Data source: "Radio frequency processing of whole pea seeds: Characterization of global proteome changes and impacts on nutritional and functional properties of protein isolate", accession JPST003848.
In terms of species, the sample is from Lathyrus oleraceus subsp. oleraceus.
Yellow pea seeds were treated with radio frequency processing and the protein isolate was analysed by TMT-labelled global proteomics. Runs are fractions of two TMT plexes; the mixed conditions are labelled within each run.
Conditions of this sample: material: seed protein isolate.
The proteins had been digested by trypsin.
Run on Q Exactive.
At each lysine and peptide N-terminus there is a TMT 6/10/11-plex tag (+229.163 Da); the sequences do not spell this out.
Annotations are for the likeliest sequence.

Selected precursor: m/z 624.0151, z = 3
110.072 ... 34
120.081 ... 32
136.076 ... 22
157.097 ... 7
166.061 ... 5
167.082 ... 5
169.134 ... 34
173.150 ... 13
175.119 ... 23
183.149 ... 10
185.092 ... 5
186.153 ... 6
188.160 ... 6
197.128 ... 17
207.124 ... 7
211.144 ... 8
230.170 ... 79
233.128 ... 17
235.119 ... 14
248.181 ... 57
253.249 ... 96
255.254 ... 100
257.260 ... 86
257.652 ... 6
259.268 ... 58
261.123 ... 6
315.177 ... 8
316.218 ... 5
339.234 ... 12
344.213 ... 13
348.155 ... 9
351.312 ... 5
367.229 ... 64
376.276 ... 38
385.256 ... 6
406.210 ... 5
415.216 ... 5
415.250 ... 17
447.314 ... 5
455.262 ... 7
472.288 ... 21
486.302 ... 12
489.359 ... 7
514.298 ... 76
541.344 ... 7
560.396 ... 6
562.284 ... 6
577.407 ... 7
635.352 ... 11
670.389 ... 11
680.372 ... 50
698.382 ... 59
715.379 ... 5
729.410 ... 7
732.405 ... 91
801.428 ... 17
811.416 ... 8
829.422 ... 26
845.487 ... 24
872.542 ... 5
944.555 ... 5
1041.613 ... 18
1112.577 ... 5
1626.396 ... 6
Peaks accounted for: y1 +R = 175.12, y3 +PL = 385.26, y4 +S = 472.29, y5 +Y = 635.35, y6 +P = 732.41, y7 +L = 845.49, y8 +V = 944.56, y9 +P = 1041.61, b1 +H = 367.23, b2 +F = 514.30, b2^2+ = 257.65, b4 +PS = 698.38, b5 +M = 829.42, b5^2+ = 415.22, y4-NH3 = 455.26, y6-NH3 = 715.38, b4-H2O = 680.37, b5-H2O = 811.42, b5-H2O^2+ = 406.21, a1 = 339.23, a2 = 486.30, a4 = 670.39, a5 = 801.43, internal-PS-CO = 157.10, internal-PS-H2O = 167.08, internal-PV-CO = 169.13, internal-LP-CO = 183.15, internal-PS = 185.09, internal-PV = 197.13, internal-LP = 211.14, internal-PY-CO = 233.13, internal-PY = 261.12, internal-PYS = 348.16, imm. H = 110.07, imm. F = 120.08, imm. Y = 136.08, cleaved tag = 230.17
Potential peptides:
* HFPSMPVLPYSPLR, near certain, 99%
Mods: only the fixed ones
Chemical formula: C86[13C]4H137N20[15N]O20S
Calculated mass: 1869.0174 Da
Source protein: Protein transport protein SEC23 (KIW84_046166, A0A9D5AY96)
Protein positions: 43-56
Protein's organism: Pisum sativum
Precursor neutral mass: 1869.023 Da